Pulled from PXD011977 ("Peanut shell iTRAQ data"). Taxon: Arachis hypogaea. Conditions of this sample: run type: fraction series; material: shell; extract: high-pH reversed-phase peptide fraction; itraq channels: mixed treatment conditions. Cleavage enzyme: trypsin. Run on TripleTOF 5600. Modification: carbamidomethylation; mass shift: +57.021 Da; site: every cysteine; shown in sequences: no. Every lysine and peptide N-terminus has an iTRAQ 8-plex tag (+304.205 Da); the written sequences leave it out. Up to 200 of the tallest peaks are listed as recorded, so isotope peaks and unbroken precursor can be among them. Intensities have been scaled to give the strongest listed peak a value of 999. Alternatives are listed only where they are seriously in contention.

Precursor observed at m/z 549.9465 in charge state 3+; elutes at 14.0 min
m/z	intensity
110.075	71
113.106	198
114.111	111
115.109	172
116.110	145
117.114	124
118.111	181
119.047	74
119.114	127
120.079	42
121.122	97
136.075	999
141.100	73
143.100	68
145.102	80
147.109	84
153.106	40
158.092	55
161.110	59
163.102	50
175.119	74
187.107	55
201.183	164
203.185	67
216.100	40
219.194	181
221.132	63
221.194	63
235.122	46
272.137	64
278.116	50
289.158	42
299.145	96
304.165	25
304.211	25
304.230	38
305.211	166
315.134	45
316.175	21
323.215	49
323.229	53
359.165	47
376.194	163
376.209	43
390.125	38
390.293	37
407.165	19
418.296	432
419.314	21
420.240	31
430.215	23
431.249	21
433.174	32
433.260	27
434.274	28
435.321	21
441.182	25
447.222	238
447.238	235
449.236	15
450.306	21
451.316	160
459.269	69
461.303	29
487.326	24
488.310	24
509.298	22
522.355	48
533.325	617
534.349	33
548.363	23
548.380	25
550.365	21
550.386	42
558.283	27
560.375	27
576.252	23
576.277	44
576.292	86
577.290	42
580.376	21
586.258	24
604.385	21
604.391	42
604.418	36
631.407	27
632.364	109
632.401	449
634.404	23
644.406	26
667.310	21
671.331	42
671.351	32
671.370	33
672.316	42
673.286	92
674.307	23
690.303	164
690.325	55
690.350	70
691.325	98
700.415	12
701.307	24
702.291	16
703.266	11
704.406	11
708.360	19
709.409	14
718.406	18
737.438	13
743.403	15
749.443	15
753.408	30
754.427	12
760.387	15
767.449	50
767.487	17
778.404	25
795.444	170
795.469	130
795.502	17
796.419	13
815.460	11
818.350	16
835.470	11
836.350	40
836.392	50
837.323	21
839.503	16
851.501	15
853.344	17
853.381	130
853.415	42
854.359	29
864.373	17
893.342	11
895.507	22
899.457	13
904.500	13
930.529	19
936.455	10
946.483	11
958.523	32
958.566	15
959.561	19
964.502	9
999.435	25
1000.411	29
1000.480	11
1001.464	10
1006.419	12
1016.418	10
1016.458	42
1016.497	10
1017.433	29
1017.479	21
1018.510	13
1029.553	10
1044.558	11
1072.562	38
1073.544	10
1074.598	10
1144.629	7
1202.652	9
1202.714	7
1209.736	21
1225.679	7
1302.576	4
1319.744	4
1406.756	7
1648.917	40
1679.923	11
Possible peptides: {"IN[Deamidated]VYYNEASGGR": "confident"}
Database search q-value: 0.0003; Stretches of unproven order: none
Matched peaks: reporter (113.106) | reporter (114.111) | reporter (115.109) | reporter (116.110) | reporter (117.114) | reporter (118.111) | reporter (119.114) | reporter (121.122) | immonium Y (136.075) | y1-NH3 (158.092) | y1 (175.119) | int ASG (216.100) | y3-NH3 (272.137) | int YN (278.116) | y3 (289.158) | tag ion (305.211) | y4-NH3 (359.165) | y4 (376.194) | b1 (418.296) | y5 (447.238) | b2 (533.325) | y6 (576.277) | a3 (604.391) | b3 (632.401) | y7-H2O (672.316) | y7-NH3 (673.286) | y7 (690.325) | b4 (795.444) | y8-NH3 (836.350) | y8 (853.381) | a5 (930.529) | b5 (958.523) | y9-NH3 (999.435) | y9 (1016.458) | b6 (1072.562)